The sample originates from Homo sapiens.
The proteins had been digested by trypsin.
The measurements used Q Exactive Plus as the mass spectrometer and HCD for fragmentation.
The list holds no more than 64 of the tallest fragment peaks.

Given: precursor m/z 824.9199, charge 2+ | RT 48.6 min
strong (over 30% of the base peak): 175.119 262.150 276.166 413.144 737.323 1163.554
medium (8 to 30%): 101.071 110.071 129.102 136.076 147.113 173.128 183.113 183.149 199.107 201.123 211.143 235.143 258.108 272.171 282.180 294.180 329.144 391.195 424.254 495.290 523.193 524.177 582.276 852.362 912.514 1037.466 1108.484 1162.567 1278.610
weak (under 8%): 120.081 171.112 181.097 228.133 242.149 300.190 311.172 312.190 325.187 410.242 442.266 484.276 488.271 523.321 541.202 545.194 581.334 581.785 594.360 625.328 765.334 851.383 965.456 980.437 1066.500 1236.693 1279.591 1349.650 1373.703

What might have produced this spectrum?
VTVAGLAGKDPVQC[+47.9847]SR
Confidence: 90%
Alternatives: nothing close

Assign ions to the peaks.
175.119 (y1+), 262.150 (y2+), 413.144 (y3+), 541.202 (y4+), 737.323 (y6+), 980.437 (y8+), 1037.466 (y9+), 1278.610 (y12+), 1349.650 (y13+), 201.123 (b2+), 300.190 (b3+), 912.514 (b10+), 1236.693 (b13+), 523.193 (y4-H2O+), 524.177 (y4-NH3+), 183.113 (b2-H2O+), 282.180 (b3-H2O+), 410.242 (b5-H2O+), 523.321 (b6-H2O+), 594.360 (b7-H2O+), 173.128 (a2+), 171.112 (int. VA), 228.133 (int. VQ), 242.149 (int. AGL), 325.187 (int. PVQ), 101.071 (immonium Q)

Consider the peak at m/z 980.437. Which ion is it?
At m/z 980.437 the ion is y8+, which denotes the last 8 residues (KDPVQCSR), charge 1+.